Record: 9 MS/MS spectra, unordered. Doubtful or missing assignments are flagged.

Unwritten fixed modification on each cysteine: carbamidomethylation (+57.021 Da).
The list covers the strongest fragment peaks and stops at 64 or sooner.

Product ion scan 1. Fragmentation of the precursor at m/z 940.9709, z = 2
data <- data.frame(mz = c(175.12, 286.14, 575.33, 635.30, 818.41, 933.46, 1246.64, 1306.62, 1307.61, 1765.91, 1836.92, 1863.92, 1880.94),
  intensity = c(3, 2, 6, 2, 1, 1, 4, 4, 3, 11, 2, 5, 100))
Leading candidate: DVALVDTVVEQDTLWR, carrying a sodium ion in place of a proton (+21.982 Da) at an undetermined site
Confidence: 0.40
Runners-up: other, probability 0.60
Peak assignments:
ion	m/z
y1	175.12
y4	575.33
y6	818.41
y10	1246.64
y15	1765.91
b3	286.14
b6	635.30
b12	1306.62
precursor	1880.94

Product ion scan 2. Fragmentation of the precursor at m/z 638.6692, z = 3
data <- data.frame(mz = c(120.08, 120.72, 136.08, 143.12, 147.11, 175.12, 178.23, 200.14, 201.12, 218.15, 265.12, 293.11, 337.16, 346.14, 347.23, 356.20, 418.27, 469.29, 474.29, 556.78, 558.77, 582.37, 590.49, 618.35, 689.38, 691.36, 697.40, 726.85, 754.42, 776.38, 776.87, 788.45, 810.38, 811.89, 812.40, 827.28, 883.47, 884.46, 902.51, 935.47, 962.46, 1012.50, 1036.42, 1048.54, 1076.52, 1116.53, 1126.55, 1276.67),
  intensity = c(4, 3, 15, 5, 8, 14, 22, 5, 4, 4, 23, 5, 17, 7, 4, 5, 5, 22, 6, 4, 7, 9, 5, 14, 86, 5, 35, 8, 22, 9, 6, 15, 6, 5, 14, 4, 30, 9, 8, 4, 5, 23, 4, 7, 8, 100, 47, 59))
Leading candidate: RQALLN(+0.98)GEENVAEAASIK
Confidence: 0.99
Molecular formula: C80H136N24O30
Calculated mass: 1912.9854 Da
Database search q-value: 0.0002
Peak assignments:
ion	m/z
y1	147.11
y3	347.23
y4	418.27
y6	618.35
y7	689.38
y8	788.45
y9	902.51
b3	356.20
b4	469.29
b5	582.37
b6	697.40
b7	754.42
b8	883.47
b9	1012.50
b10	1126.55
b17++	884.46
y4-NH3++	201.12

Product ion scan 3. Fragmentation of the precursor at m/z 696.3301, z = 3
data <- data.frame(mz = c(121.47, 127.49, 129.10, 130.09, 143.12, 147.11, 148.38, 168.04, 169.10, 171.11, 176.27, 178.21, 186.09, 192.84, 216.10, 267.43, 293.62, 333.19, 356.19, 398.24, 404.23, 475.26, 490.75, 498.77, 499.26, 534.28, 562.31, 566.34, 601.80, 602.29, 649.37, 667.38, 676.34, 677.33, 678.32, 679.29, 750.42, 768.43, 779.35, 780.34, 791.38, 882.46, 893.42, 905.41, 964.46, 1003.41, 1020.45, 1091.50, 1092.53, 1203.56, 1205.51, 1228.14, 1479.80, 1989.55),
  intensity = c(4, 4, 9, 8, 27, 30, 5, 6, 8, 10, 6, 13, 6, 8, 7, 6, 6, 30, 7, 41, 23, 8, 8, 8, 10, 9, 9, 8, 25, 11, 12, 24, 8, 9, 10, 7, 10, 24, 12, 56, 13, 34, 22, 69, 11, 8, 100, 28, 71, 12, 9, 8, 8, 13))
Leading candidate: KPATPATTNNADNN(+0.98)NSAAWK
Confidence: 0.75
Runners-up: KPATPATTNNADNNN(+0.98)SAAWK, probability 0.20
The doubt is over which residue is modified.
Peak assignments under the best match:
ion	m/z
y1	147.11
y2	333.19
y3	404.23
y4	475.26
y5	562.31
y6	676.34
y7	791.38
y8	905.41
y9	1020.45
y10	1091.50
y11	1205.51
b4	398.24
b6	566.34
b7	667.38
b8	768.43
b9	882.46
b10++	498.77
b11++	534.28
y1-H2O	129.10
y1-NH3	130.09
y9-NH3	1003.41
b7-H2O	649.37
b8-H2O	750.42
int PA	169.10
int NA	186.09
int TN	216.10

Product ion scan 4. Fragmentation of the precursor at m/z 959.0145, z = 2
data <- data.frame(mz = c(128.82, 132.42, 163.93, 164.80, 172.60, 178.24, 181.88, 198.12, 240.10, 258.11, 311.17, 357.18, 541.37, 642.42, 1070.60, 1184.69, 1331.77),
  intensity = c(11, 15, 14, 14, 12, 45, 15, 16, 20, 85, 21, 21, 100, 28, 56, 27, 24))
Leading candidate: EQVTEFIAEEVTPIIAK
Confidence: 0.90
Molecular formula: C87H141N19O29
Calculated mass: 1916.0143 Da
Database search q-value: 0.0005
Peptide ends: one end was not made by the enzyme
Peak assignments:
ion	m/z
y5	541.37
y6	642.42
y10	1070.60
b2	258.11
b3	357.18
b2-H2O	240.10

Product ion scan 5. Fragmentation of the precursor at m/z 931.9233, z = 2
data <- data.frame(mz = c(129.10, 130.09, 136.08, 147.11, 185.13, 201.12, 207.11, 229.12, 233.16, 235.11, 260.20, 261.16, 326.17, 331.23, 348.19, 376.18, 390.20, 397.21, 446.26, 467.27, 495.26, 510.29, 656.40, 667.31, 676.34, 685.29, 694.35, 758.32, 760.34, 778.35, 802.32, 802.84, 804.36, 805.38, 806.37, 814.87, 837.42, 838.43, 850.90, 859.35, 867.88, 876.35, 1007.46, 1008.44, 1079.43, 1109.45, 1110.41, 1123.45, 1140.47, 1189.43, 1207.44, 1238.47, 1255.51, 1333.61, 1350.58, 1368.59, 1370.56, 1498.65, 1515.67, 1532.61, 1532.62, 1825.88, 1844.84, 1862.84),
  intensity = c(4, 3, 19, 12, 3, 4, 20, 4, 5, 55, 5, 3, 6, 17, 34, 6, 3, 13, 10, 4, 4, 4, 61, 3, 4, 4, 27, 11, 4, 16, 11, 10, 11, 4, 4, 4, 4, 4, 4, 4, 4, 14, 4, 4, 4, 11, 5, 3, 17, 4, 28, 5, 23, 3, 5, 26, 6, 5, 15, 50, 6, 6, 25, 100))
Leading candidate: YALFLDDESDPLDALK, carrying a calcium ion in place of two protons (+37.947 Da) at an undetermined site
Confidence: 0.90
Peak assignments:
ion	m/z
y1	147.11
y2	260.20
y3	331.23
y4	446.26
y6	656.40
y10	1140.47
y11	1255.51
y12	1368.59
y13	1515.67
y14++	814.87
b2	235.11
b3	348.19
b4	495.26
b7	876.35
b10	1207.44
b13	1532.61
y1-H2O	129.10
y1-NH3	130.09
y10-NH3	1123.45
y11-NH3	1238.47
y12-H2O	1350.58
y13-NH3	1498.65
y14-NH3++	806.37
b10-H2O	1189.43
a2	207.11
a4	467.27
precursor	1862.84
int AL	185.13
int LD-CO	201.12
int LD	229.12
int LF-CO	233.16
int LF	261.16
int DPL	326.17
int PLDA	397.21
int PLDAL	510.29
imm(Y)	136.08

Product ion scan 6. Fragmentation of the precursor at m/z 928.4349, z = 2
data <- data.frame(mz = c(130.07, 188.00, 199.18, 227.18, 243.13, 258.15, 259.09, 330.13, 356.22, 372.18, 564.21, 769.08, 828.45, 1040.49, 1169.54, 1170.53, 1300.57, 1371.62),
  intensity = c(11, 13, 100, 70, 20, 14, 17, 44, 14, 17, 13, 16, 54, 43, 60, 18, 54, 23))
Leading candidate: ILEEAMEN(-17.03)DPDNLIEK
Confidence: 0.40
Runners-up: other, probability 0.60
Peak assignments:
ion	m/z
y7	828.45
y9	1040.49
y10	1169.54
y11	1300.57
y12	1371.62
b2	227.18
b3	356.22
y2-H2O	258.15
a2	199.18
int LE	243.13
int EE	259.09
int EEA	330.13
int LEE	372.18

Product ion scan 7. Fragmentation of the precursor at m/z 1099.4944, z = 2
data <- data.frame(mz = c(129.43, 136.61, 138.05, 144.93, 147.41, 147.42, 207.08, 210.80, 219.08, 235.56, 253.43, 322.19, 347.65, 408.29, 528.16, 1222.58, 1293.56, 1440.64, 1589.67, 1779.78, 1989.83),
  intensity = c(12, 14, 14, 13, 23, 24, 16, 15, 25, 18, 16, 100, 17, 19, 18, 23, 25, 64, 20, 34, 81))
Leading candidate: AM(+15.99)LSGPGQFAENEANEVN(+0.98)FR
Confidence: 0.85
Runners-up: other, probability 0.15
Molecular formula: C93H140N26O34S
Calculated mass: 2196.9746 Da
Peak assignments:
ion	m/z
y2	322.19
y11	1293.56
y12	1440.64
y16	1779.78
b2	219.08

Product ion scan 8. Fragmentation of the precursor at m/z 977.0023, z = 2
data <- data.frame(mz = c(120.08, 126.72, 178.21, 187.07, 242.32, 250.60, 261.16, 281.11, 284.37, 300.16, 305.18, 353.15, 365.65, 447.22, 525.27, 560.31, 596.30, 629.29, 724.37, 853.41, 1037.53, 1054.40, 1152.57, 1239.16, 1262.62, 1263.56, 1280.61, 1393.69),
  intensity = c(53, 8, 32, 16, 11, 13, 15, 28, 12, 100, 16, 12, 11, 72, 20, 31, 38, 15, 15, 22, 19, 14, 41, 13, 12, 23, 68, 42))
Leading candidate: DALFLIQDAIQ(+0.98)QAGYTGK
Confidence: 0.95
Molecular formula: C88H137N21O29
Calculated mass: 1951.9891 Da
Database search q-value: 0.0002
Peak assignments:
ion	m/z
y3	305.18
y5	525.27
y6	596.30
y7	724.37
y8	853.41
y10	1037.53
y11	1152.57
y12	1280.61
y13	1393.69
b2	187.07
b3	300.16
b4	447.22
b5	560.31
y12-H2O	1262.62
int LF	261.16
imm(F)	120.08

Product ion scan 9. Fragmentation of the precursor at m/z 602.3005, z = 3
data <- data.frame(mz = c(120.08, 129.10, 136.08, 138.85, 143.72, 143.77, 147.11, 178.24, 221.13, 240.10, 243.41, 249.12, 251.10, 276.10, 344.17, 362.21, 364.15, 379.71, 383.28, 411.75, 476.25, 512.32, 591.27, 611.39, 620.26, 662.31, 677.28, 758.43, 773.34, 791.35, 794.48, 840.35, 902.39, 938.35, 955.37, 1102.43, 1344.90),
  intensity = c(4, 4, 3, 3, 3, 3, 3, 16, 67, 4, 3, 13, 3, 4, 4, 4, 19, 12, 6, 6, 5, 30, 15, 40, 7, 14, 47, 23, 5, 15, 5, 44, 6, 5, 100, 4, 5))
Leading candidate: RILEVM(+15.99)QQEAN(+0.98)NTNK
Confidence: 0.90
Runners-up: RILEVM(+15.99)QQEANN(+0.98)TNK, probability 0.10
The doubt is over which residue is modified.
Molecular formula: C73H125N23O28S
Calculated mass: 1803.8785 Da
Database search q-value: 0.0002
Peak assignments under the best match:
ion	m/z
y1	147.11
y3	362.21
y4	476.25
y5	591.27
y6	662.31
y7	791.35
b3	383.28
b4	512.32
b5	611.39
b6	758.43
b6++	379.71
y1-H2O	129.10
y7-H2O	773.34
y8-NH3	902.39

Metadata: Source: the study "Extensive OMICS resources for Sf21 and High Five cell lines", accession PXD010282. The study covers Spodoptera frugiperda and Trichoplusia ni. Enzyme used for proteolysis: trypsin. Charge deconvolution was applied to those fragments whose charge was readable.